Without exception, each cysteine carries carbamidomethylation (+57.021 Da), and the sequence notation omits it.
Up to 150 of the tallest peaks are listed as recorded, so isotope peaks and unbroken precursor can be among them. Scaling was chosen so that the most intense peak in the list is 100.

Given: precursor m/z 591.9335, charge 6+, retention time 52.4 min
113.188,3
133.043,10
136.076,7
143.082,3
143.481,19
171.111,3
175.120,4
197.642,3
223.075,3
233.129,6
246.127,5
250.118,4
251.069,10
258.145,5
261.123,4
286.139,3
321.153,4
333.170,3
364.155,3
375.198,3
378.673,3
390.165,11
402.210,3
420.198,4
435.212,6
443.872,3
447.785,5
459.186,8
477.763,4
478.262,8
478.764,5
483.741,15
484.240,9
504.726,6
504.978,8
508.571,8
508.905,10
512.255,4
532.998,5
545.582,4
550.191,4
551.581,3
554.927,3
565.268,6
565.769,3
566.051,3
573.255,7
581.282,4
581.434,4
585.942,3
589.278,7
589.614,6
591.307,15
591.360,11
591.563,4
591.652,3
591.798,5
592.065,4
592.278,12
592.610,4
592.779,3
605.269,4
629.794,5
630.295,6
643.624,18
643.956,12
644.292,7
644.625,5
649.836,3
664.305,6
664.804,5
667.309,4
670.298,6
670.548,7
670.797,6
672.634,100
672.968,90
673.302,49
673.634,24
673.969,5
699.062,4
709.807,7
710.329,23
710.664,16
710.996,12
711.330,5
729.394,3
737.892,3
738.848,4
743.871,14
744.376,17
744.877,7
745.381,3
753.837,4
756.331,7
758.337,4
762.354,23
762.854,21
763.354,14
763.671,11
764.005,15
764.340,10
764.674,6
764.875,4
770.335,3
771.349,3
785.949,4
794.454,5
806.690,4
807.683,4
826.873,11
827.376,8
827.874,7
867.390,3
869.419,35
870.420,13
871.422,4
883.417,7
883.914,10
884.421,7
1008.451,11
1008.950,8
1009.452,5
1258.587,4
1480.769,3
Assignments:
- 175.120: y1
- 375.198: y3
- 512.255: y4
- 321.153: y5^2
- 770.335: y6
- 762.354: y12^2
- 508.571: y12^3
- 826.873: y13^2
- 551.581: y13^3
- 883.417: y14^2
- 589.278: y14^3
- 643.624: y15^3
- 1008.451: y16^2
- 672.634: y16^3
- 710.329: y17^3
- 763.671: y18^3
- 806.690: y19^3
- 756.331: b7
- 378.673: b7^2
- 869.419: b8
- 435.212: b8^2
- 483.741: b9^2
- 565.268: b10^2
- 1258.587: b11
- 629.794: b11^2
- 709.807: b12^2
- 753.837: y12-17^2
- 223.075: int. SM(diox)-28
- 233.129: int. PY-28
- 251.069: int. SM(diox)
- 261.123: int. PY
- 364.155: int. ISM(diox)
- 390.165: int. PYE
- 133.043: imm. C(cam)
- 136.076: imm. Y
- 484.240: b9^2+i
- 508.905: y12^3+i
- 565.769: b10^2+i
- 589.614: y14^3+i
- 630.295: b11^2+i
- 643.956: y15^3+i
- 644.292: y15^3+2i
- 644.625: y15^3+3i
- 672.968: y16^3+i
- 673.302: y16^3+2i
- 673.634: y16^3+3i
- 710.664: y17^3+i
- 710.996: y17^3+2i
- 711.330: y17^3+3i
- 762.854: y12^2+i
- 763.354: y12^2+2i
- 764.005: y18^3+i
- 764.340: y18^3+2i
- 764.674: y18^3+3i
- 827.376: y13^2+i
- 827.874: y13^2+2i
- 870.420: b8+i
- 871.422: b8+2i
- 883.914: y14^2+i
- 884.421: y14^2+2i
- 1008.950: y16^2+i
- 1009.452: y16^2+2i
Peptide: M(ox)TDGHVVLPYECISM(diox)IEPHREAYEEHEAR (85%); anything else (15%)
PTMs: oxidation on M1 and dioxidation on M15 | Chemical formula: C150H228N42O52S3 | Mass error: -2.2 ppm | Intensity explained: 70% | Cleavages seen: 16 of 28 | Source protein: Chromosome condensation protein dpy-27 (dpy-27, P48996) | Observed mass: 3545.557 Da | Residues the ladder does not order: M1-V7, P18-Y23, E27-A28

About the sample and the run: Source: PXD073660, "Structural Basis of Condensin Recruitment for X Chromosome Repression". The origin of the sample is Caenorhabditis elegans. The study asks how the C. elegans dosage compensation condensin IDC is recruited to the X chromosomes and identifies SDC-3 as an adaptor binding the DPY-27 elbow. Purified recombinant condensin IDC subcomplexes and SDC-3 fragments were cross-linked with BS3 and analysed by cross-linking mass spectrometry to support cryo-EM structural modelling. The digest was prepared with trypsin. What were the spectra measured on? Orbitrap Ascend.